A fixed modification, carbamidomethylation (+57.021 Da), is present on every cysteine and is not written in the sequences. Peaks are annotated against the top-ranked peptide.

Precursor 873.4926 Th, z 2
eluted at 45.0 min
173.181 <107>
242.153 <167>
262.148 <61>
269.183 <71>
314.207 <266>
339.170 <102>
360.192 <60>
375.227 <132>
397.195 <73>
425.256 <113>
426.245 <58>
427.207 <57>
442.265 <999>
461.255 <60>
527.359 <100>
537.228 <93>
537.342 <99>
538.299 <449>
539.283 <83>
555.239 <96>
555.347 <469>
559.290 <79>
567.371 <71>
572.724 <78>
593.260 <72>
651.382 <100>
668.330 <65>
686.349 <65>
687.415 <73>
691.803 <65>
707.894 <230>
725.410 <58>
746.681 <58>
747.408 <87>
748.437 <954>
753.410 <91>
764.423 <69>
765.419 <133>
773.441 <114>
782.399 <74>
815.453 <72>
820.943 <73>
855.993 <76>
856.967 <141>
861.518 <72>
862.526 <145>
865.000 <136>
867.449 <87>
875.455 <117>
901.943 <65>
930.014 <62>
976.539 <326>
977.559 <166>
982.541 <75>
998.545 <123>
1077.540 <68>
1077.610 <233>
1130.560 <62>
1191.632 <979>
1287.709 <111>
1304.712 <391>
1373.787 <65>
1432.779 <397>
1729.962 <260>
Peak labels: {"262.15": "y2", "538.30": "y4", "651.38": "y5", "748.44": "y6", "861.52": "y7", "976.54": "y8", "1077.61": "y9", "1191.63": "y10", "1304.71": "y11", "1432.78": "y12", "773.44": "y13++", "314.21": "b3", "442.27": "b4", "555.35": "b5", "998.55": "b9", "1287.71": "y11-NH3", "707.89": "y12-H2O++", "764.42": "y13-H2O++", "537.34": "b5-H2O", "753.41": "b7-NH3", "867.45": "b8-H2O"}
First choice: SLIQINTDLPIYISR (0.99)
Formula: C79H132N20O24
Matched intensity: 63%
Backbone bonds with an ion: 11 of 14
Species: Caulobacter vibrioides
Precursor neutral mass: 1744.971 Da
Order not fixed by the main ion series: S1-L2, Y12-I13, S14-R15

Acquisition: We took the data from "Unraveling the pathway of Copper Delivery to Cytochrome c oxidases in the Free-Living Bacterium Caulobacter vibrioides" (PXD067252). organism=Caulobacter vibrioides NA1000. Conditions of this sample: strain: NA1000; material: whole cells. The proteins were cleaved with trypsin. Spectra from timsTOF Pro.